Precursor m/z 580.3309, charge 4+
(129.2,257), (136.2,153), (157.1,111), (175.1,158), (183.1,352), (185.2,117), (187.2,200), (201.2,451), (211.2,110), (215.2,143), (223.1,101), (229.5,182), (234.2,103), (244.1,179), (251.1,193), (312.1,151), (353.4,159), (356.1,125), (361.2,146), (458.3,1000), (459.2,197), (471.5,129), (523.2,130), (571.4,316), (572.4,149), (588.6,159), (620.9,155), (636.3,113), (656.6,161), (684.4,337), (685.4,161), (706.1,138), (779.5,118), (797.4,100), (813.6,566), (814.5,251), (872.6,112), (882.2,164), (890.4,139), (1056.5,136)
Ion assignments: 175.1 (y1) | 361.2 (y3) | 458.3 (y4) | 571.4 (y5) | 684.4 (y6) | 471.5 (y8 2+) | 1056.5 (y9) | 620.9 (y11 2+) | 656.6 (y12 2+) | 706.1 (y13 2+) | 882.2 (y16 2+) | 588.6 (y16 3+) | 157.1 (y1-H2O) | 312.1 (b3-H2O) | 890.4 (b8-H2O) | 201.2 (a2) | 813.6 (y7 or y15 2+) | 459.2 (y4 isotope) | 572.4 (y5 isotope) | 685.4 (y6 isotope)
Top candidate: EVTLIHSQVALADKELLPSVR [99%]
Precursor mass error: -2.6 ppm
Explained intensity: 61%
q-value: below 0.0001
Precursor neutral mass: 2317.294 Da
Residues whose order the peaks leave open: E1-I5, H6-Q8, L11-A12, K14-E15, S19-V20

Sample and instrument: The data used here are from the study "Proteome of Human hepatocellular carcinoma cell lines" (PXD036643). The sample was sourced from Homo sapiens. Experimental condition: run type: fraction series; strain: HCCLM3; material: cultured cells; health: hepatocellular carcinoma; medium: DMEM with 10% fetal bovine serum; extract: whole-cell lysate tryptic peptides, high-pH reversed-phase fractionated; fraction: 6. For digestion, trypsin was used. The mass spectrometer used was Q Exactive HF, with HCD as the fragmentation method. Fragments were measured at unit resolution, so match them within 0.5 m/z.